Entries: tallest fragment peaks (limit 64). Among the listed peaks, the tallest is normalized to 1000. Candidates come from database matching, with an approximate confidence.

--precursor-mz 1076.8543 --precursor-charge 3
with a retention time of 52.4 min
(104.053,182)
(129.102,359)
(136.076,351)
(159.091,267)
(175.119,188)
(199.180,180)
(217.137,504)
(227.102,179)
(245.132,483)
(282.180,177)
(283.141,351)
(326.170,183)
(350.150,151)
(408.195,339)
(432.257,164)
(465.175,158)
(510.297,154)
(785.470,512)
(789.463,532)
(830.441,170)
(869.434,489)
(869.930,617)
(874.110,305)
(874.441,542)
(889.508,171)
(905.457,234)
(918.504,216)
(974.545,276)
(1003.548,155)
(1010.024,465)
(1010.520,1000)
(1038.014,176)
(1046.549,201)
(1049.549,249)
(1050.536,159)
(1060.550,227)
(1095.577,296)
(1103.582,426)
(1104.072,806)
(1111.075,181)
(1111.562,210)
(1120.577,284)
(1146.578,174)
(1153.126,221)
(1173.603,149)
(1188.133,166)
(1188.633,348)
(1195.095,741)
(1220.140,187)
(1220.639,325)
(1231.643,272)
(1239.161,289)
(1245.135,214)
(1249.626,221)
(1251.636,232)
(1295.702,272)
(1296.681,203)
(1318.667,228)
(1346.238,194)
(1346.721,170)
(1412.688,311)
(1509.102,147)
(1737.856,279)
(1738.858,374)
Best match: MIYWDNNATTPLAPEVYEAMEPFLKER [near certain]
Elemental formula: C147H218N34O44S2
Bond coverage: 15 of 26
Observed mass: 3227.541 Da
Residues whose order the peaks leave open: M1-I2, W4-N7, P11-A13, P14-V16, P22-L24, K25-E26
Assigned peaks:
(104.053,182) = imm M
(129.102,359) = unknown
(136.076,351) = imm Y
(159.091,267) = imm W
(175.119,188) = y1
(199.180,180) = unknown
(217.137,504) = a2
(227.102,179) = unknown
(245.132,483) = b2
(282.180,177) = int. PLA
(283.141,351) = unknown
(326.170,183) = int. PEV
(350.150,151) = unknown
(408.195,339) = b3
(432.257,164) = y3
(465.175,158) = int. YWD
(510.297,154) = unknown
(785.470,512) = unknown
(789.463,532) = y6
(830.441,170) = unknown
(869.434,489) = y14++
(869.930,617) = y14++ 13C
(874.110,305) = unknown
(874.441,542) = unknown
(889.508,171) = unknown
(905.457,234) = unknown
(918.504,216) = y7
(974.545,276) = unknown
(1003.548,155) = unknown
(1010.024,465) = y17++
(1010.520,1000) = y17++ 13C
(1038.014,176) = unknown
(1046.549,201) = unknown
(1049.549,249) = y8
(1050.536,159) = unknown
(1060.550,227) = y18++
(1095.577,296) = unknown
(1103.582,426) = unknown
(1104.072,806) = unknown
(1111.075,181) = y19++
(1111.562,210) = unknown
(1120.577,284) = y9
(1146.578,174) = y20++
(1153.126,221) = unknown
(1173.603,149) = unknown
(1188.133,166) = unknown
(1188.633,348) = unknown
(1195.095,741) = y21-NH3++
(1220.140,187) = unknown
(1220.639,325) = unknown
(1231.643,272) = unknown
(1239.161,289) = unknown
(1245.135,214) = unknown
(1249.626,221) = y10
(1251.636,232) = unknown
(1295.702,272) = unknown
(1296.681,203) = unknown
(1318.667,228) = unknown
(1346.238,194) = unknown
(1346.721,170) = unknown
(1412.688,311) = y11
(1509.102,147) = unknown
(1737.856,279) = y14
(1738.858,374) = y14 13C

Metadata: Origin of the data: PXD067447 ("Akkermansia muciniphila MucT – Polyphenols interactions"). Organism: Akkermansia muciniphila ATCC BAA-835. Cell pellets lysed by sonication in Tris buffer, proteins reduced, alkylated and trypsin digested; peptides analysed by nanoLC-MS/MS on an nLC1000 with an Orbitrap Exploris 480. Experimental condition: strain: MucT (ATCC BAA-835); material: cells; medium: basal medium; treatment: vehicle control; time: 21 h. The protease used was trypsin. The mass spectrometer used was Orbitrap Exploris 480, with HCD as the fragmentation method.